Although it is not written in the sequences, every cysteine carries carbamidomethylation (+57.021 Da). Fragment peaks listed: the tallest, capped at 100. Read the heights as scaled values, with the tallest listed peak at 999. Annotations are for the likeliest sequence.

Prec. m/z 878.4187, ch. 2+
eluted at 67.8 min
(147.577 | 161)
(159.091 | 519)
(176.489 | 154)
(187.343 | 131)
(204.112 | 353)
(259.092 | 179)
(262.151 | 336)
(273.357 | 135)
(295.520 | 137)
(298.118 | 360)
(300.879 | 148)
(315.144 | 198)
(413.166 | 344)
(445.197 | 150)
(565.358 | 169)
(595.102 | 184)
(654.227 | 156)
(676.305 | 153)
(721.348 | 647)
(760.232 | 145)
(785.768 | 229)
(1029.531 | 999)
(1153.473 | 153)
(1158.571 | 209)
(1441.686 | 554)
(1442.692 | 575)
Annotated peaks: {"y2": 262.15, "y10": 1029.53, "y11": 1158.57, "y14": 1441.69, "y14(2+)": 721.35, "b2": 315.14, "b2-NH3": 298.12, "int. EE": 259.09, "int. PGEE": 413.17, "W immonium": 159.09, "y14 13C": 1442.69}
Peptide: WQPGEEPAGSIVQDSR, probability 90%
Mods: none
Elemental formula: C75H114N22O27
Monoisotopic mass: 1754.8224 Da
Precursor error: +0.3 ppm
Share of listed intensity explained: 66%
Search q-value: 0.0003
From protein: Ubiquitin carboxyl-terminal hydrolase (UCHL5, A0A671VQX5)
Order taken from the database: W1-Q2, P3-E5, P7-D14, S15-R16

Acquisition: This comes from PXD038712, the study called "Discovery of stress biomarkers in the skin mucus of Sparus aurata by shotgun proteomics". The sample analysed here came from Sparus aurata. Sample details: material: skin mucus; treatment: hypoxia. The sample was digested using trypsin. Spectra from Q Exactive.